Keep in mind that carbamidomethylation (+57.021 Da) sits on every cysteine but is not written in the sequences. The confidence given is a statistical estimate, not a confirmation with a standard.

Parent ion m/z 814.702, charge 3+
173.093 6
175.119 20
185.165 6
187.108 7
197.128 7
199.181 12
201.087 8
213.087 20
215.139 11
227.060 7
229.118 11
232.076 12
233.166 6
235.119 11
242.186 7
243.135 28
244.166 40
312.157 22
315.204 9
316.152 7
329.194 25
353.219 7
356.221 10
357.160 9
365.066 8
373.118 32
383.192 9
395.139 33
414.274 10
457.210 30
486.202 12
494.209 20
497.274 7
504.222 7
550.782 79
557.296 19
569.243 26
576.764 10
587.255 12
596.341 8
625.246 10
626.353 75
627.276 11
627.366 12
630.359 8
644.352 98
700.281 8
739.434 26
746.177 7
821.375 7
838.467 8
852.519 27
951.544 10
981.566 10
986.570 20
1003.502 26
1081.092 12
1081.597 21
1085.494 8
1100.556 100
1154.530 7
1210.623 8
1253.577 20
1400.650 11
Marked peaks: y1 +R 175.119, y3 +PG 329.194, y6 +PFA 644.352, y9 +PFD 1003.502, y10 +P 1100.556, y10(2+) 550.782, b2 +CA 232.076, b3 +Y 395.139, b4 +V 494.209, b5 +M 625.246, b7 +PV 821.375, internal PVC 357.160, internal PPFD 457.210, internal PVCE 486.202, internal PVCET 587.255
Peptide: CAYVMPVCETMPPFDPFAPGR, 90%
PTMs: only the fixed ones; Chemical formula: C109H160N26O30S4; Monoisotopic mass: 2441.0677 Da; Explained intensity: 42%; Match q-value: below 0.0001; Protein match: Oligopeptide/dipeptide ABC transporter, ATPase subunit (Pden_1325, A1B1N6); Position in protein: 289-309; Neutral mass: 2441.084 Da; Order not shown by the fragments: C1-A2, P6-V7, C8-M11, P13-D15, P16-A18, P19-G20

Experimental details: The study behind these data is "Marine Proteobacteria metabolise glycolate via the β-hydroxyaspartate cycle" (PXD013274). The sample was taken from Paracoccus denitrificans PD1222. The sample: strain: PD1222; material: cells; time: mid-exponential phase; extract: SDS lysate, tryptic peptides (SP3). Protease for the digest: trypsin. Instrument | Q Exactive.